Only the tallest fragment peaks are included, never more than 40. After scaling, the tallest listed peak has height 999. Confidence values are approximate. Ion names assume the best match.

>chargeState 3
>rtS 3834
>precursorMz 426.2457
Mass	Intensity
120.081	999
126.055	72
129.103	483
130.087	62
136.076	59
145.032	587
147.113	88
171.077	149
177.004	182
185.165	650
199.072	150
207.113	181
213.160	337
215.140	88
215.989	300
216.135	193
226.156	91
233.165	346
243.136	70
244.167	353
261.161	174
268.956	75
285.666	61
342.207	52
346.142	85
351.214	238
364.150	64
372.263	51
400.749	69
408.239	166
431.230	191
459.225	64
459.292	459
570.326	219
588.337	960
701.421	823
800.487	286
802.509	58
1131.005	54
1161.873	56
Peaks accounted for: 120.081 (imm(F)), 588.337 (y5), 701.421 (y6), 185.165 (internal-IV-CO), 129.103 (y1-H2O), 459.292 (y4), 244.167 (y2), 233.165 (internal-FI-CO), 213.160 (internal-IV), 800.487 (y7), 351.214 (y6^2), 570.326 (y5-H2O), 216.135 (internal-SK), 261.161 (internal-FI), 199.072 (b2-H2O), 226.156 (y2-H2O), 147.113 (y1), 215.140 (internal-LE-CO), 346.142 (b3-H2O), 243.136 (internal-LE), 400.749 (y7^2), 459.225 (b4-H2O), 364.150 (b3), 130.087 (y1-NH3), 285.666 (y5-H2O^2), 342.207 (y6-H2O^2), 372.263 (y3)
Call: ESFIVLESKPK (near certain, 99%)
Mods: none | Theoretical neutral mass: 1275.7075 Da | Share of listed intensity explained: 78% | Protein's organism: Homo sapiens | Neutral mass: 1275.715 Da | Residues whose order the peaks leave open: E1-F3

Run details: Organism(s): Homo sapiens. Proteins were proteolysed with trypsin. How were the ions fragmented? By HCD.